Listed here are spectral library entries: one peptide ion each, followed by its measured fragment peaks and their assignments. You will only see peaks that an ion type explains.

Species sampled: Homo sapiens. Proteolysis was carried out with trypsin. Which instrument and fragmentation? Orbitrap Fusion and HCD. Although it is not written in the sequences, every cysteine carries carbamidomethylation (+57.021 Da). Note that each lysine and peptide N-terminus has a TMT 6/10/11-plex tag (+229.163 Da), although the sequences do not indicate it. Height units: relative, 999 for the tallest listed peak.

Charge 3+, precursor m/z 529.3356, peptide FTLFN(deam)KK
120.080   53 <imm. F>
230.170   510 <tag ion>
349.243   50 <a1>
367.270   999 <y2++>
376.276   388 <y1>
377.238   92 <b1>
424.784   174 <y3++>
478.286   96 <b2>
498.317   73 <y4++>
523.332   41 <prec-H2O+++>
523.663   47 <prec-NH3+++>
554.860   56 <y5++>
591.369   127 <b3>
605.385   227 <y6++>
738.439   75 <b4>
848.558   77 <y3>
853.466   549 <b5>
995.625   57 <y4>
Posterior probability: 0.99